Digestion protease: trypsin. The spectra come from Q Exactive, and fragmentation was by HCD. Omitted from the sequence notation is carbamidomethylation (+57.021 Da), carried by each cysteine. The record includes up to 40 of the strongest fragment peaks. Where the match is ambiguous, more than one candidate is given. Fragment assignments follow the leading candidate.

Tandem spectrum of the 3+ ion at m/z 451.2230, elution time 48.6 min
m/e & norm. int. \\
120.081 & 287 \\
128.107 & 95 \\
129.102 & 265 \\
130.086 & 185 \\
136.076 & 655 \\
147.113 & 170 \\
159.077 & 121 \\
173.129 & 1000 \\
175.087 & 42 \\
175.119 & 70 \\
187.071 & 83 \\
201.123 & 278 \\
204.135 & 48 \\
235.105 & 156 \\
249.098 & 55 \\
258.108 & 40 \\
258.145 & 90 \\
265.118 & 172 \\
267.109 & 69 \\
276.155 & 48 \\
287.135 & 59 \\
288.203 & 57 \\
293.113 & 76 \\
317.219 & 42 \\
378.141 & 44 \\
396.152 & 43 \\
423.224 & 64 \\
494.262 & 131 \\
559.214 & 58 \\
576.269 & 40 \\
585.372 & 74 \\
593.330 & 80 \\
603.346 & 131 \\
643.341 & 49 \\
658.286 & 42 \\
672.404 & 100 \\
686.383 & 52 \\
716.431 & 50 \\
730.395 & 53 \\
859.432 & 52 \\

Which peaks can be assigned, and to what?
y1 (147.113) | y2 (276.155) | y3 (423.224) | y4 (494.262) | y5 (593.330) | y6 (730.395) | y7 (859.432) | y9²⁺ (576.269) | b2 (201.123) | y1-H2O (129.102) | y1-NH3 (130.086) | y2-H2O (258.145) | a2 (173.129) | int EH-H2O (249.098) | int YE-CO (265.118) | int EH (267.109) | int YE (293.113) | int EEH-H2O (378.141) | int EEH (396.152) | int YEEH (559.214) | F immonium (120.081) | Y immonium (136.076)

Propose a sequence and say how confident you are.
SLYEEHVAFEK, probability 0.99

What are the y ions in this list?
y1, y2, y3, y4, y5, y6, y7 and y9.

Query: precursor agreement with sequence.
We calculate m/z 451.2225, so the error is +1.2 ppm.

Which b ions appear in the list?
b2.

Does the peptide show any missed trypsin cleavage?
Count: 0.